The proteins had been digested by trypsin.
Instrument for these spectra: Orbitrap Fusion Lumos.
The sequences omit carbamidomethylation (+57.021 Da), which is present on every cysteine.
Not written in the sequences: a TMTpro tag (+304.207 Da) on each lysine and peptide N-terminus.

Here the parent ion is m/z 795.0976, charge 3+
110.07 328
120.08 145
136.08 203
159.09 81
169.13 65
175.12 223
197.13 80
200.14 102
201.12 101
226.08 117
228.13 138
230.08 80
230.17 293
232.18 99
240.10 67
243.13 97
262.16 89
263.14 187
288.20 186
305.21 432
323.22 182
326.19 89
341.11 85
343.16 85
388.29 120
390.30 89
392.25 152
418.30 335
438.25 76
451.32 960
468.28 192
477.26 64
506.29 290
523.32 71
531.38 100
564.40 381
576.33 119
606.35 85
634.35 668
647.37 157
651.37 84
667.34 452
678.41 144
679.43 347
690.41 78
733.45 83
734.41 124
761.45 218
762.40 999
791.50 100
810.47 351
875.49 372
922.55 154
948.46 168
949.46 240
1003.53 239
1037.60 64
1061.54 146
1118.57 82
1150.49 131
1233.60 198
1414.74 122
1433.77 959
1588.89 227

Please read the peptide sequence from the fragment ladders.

For the precursor at m/z 795.0976 in charge state 3+, the neutral mass is 2382.271 Da.

y-ion ladder, read starting at the C-terminus, from H2O plus a proton (19.018):
y1 451.32: +432.30 = K(+304.21)
y2 564.40: +113.08 = L/I
y3 679.43: +115.03 = D
y4 810.47: +131.04 = M
y6 1037.60: +227.13 = tentatively A + R, or L/I + N, or Q + V, order unknown
Delta (MH+ - last y): 1345.68 = residues not identified by this step

The b ions, taken from the N-terminus, build up from a proton (1.007):
b1 392.25: +391.24 = S with the terminal +304.21
b2 506.29: +114.04 = N
b3 634.35: +128.06 = Q
b4 762.40: +128.05 = Q
b5 875.49: +113.09 = L/I
b7 1118.57: +243.08 = tentatively D + Q, or E + N, order unknown
b8 1233.60: +115.03 = D

Between the cleavages of b 1233.60 and y 1037.60, by the precursor mass: 113.09 = L/I

These steps get as far as SNQQL{243.08}DL{227.13}MDLK, leaving the gaps open. I and L are not distinguished.

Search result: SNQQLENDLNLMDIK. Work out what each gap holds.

EN weighs 243.086, for the gap of 243.08.
NL weighs 227.127, for the gap of 227.13.
Whole peptide: calculated 2382.271 Da, measured 2382.271.

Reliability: high
Fragment annotation: 305.21: whole tag, 343.16: int. NDL, 392.25: b1, 451.32: y1, 506.29: b2, 564.40: y2, 606.35: a3, 634.35: b3, 679.43: y3, 734.41: a4, 762.40: b4, 810.47: y4, 875.49: b5, 1037.60: y6, 1118.57: b7, 1233.60: b8